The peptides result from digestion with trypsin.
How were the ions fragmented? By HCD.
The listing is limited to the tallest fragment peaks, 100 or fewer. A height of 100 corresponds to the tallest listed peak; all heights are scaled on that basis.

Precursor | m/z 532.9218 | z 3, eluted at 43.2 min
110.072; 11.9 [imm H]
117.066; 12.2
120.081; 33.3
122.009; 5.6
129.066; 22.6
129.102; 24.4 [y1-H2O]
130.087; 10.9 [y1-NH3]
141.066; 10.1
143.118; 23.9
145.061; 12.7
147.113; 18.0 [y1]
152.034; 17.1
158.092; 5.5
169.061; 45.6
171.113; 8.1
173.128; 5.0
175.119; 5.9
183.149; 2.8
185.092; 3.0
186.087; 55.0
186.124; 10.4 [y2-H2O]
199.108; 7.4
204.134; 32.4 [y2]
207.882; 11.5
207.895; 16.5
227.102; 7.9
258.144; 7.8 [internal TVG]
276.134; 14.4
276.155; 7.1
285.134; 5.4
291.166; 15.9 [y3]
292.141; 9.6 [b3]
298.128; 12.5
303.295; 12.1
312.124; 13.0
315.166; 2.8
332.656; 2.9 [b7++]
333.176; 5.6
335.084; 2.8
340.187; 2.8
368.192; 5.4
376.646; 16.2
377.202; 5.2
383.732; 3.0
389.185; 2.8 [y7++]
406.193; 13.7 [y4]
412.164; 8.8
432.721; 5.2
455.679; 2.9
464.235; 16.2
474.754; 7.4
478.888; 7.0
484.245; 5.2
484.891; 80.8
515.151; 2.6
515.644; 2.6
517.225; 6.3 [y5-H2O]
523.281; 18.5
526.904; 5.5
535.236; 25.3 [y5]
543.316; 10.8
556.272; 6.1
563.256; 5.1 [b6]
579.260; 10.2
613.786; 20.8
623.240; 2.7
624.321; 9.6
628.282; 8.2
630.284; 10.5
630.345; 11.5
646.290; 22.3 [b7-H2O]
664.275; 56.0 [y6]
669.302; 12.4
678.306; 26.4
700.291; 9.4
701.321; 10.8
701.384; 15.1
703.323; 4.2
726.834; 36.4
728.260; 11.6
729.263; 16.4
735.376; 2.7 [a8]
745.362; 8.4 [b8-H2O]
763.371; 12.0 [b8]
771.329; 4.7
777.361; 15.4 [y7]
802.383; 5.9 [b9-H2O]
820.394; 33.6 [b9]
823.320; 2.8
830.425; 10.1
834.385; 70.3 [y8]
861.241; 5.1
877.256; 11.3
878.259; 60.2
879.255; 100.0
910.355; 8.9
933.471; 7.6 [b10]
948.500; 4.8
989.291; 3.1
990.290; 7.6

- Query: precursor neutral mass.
  By the relation M = (m/z − 1.00728) × 3, M is 1595.744 Da.

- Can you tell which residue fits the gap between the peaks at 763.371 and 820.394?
  Delta = 57.023; match: glycine (G) (residue mass 57.021).

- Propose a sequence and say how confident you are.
  1. GPHPSSTVGLEEDSGK, probability 99%
Probable second peptide in the scan: GQC[+45.9877]C[+45.9877]DSTEK, 2+, precursor 531.67. Ions: b2 186.087, y2 276.155, b3 335.084, y3 377.202, y4 464.235, y5 579.260, y6 728.260, y7 877.256